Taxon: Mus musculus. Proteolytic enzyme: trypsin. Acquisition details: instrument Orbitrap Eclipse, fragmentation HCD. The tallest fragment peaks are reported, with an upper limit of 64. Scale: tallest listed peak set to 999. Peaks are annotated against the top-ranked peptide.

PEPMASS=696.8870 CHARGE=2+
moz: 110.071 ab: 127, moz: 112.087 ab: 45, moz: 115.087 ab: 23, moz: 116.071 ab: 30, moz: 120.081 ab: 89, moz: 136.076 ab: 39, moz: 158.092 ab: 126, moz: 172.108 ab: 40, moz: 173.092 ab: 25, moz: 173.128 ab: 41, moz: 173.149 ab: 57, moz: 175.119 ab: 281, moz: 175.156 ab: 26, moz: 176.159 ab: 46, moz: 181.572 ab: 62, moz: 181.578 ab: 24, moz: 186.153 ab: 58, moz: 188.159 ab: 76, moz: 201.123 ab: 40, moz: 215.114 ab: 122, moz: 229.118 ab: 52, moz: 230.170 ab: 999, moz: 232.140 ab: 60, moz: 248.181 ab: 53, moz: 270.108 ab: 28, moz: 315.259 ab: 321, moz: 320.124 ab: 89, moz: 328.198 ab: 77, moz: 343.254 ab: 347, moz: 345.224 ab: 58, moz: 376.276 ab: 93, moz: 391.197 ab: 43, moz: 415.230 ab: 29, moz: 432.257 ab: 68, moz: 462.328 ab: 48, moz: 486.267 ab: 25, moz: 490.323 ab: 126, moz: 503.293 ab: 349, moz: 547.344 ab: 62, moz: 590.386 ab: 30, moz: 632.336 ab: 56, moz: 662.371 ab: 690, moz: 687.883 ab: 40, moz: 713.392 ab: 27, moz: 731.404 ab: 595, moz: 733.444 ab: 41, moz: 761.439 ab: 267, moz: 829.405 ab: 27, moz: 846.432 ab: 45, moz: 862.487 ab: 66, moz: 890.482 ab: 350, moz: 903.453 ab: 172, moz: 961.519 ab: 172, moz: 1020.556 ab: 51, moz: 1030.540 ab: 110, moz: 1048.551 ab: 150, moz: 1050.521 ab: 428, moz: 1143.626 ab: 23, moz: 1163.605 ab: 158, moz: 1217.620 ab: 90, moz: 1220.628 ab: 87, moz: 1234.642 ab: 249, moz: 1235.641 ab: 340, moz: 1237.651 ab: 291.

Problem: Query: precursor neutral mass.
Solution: It comes to 1391.759 Da, via (m/z − 1.00728) × 2.

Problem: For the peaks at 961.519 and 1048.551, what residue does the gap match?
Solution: Delta = 87.032; match: serine (S) (residue mass 87.032).

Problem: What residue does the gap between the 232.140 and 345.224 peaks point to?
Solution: Observed difference: 113.084. Matching residue: leucine or isoleucine (L/I). Residue mass: 113.084.

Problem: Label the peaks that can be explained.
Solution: cleaved tag 230.170, b4 662.371, y7 731.404, y10 1050.521, b6 890.482, y5 503.293, b1 343.254, a1 315.259, y1 175.119, b5 761.439, y9 903.453, b7 961.519, b8 1048.551, b2 490.323, y1-NH3 158.092, y2-NH3 215.114, b8-H2O 1030.540, internal FGD 320.124, Imm-F 120.081, y3-NH3 328.198, y4 432.257, a6 862.487, b3 547.344, y2 232.140, y3 345.224, y6 632.336, internal VE 229.118, a8 1020.556, a2 462.328, Imm-R-NH3 112.087, y8 846.432, internal SL-CO 173.128, a5 733.444, internal SL 201.123, prec-H2O++ 687.883, y4-NH3 415.230, y7-H2O 713.392, y8-NH3 829.405, y5-NH3 486.267, b9-H2O 1143.626

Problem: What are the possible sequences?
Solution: (+229.16)-LFGDVEASLGR
P(correct): 0.99

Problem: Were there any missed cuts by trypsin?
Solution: None present.